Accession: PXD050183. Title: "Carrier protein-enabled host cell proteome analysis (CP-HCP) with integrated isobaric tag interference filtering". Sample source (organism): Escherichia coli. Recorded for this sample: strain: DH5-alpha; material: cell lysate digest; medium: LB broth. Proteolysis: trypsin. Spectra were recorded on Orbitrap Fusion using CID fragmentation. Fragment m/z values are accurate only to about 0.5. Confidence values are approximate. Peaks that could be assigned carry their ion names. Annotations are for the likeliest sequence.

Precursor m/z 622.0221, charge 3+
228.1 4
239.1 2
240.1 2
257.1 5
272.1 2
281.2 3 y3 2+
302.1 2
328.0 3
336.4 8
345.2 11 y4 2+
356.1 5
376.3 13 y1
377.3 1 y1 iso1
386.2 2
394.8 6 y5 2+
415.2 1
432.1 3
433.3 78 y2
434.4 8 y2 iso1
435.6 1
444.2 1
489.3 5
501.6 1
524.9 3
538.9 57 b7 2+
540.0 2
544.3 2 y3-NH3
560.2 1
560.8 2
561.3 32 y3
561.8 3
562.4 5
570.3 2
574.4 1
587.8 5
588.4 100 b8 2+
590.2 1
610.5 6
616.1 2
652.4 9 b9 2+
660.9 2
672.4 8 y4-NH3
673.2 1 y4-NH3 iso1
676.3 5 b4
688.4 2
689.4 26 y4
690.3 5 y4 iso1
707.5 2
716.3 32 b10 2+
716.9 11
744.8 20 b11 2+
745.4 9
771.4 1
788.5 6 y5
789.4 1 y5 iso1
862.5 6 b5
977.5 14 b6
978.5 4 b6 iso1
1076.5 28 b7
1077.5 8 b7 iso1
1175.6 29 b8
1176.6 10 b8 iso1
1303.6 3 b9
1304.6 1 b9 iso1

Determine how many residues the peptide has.
12 residues in total.

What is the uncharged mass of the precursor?
1863.044 Da [(m/z − 1.00728) × 3].

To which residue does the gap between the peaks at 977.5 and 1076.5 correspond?
Delta = 99.0; match: valine (V) (residue mass 99.1).

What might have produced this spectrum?
* [TMT6plex]-EFGLWDVVQQGK[TMT6plex] (high, 99%)

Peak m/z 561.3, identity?
m/z 561.3 is y3: the last 3 residues (QGK), charge 1+.

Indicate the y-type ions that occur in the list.
y1, y2, y3, y4 and y5.

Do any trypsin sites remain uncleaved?
No.

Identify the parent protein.
Autoinducer 2-binding protein LsrB (lsrB, Q8XAY9), residues 262 to 273.